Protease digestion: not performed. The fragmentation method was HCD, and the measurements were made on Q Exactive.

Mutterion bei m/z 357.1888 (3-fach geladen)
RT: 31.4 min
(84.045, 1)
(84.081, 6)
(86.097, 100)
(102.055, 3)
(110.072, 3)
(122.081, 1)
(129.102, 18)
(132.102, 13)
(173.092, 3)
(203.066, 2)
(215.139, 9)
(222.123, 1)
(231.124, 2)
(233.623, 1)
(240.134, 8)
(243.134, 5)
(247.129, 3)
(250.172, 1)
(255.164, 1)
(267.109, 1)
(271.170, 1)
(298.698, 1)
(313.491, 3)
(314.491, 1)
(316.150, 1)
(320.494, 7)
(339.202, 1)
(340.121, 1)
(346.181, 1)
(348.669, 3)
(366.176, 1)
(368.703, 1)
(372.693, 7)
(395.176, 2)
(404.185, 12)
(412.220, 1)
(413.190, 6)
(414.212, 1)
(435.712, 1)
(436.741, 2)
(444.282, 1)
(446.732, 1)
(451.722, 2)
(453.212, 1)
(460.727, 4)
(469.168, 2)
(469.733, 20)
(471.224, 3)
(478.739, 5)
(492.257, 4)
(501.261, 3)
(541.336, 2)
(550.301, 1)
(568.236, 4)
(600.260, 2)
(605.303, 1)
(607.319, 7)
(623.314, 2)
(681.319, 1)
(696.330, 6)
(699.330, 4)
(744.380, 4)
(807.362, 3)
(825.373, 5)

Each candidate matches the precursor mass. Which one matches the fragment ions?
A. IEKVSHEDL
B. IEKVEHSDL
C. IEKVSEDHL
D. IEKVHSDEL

Answer: B, IEKVEHSDL.

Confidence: 0.99
Annotation:
m/z 84.045: imm E-H2O
m/z 84.081: imm K-NH3
m/z 86.097: imm L/I
m/z 102.055: imm E
m/z 110.072: imm H
m/z 132.102: y1
m/z 203.066: int(SD)
m/z 215.139: a2
m/z 243.134: b2
m/z 247.129: y2
m/z 267.109: int(EH)
m/z 316.150: y3-H2O
m/z 366.176: int(VEH)
m/z 368.703: b6^2
m/z 412.220: b7^2
m/z 414.212: y7^2
m/z 453.212: y4-H2O
m/z 460.727: b8-H2O^2
m/z 469.168: int(EHSD)
m/z 469.733: b8^2
m/z 471.224: y4
m/z 478.739: y8^2
m/z 600.260: y5
m/z 681.319: y6-H2O
m/z 699.330: y6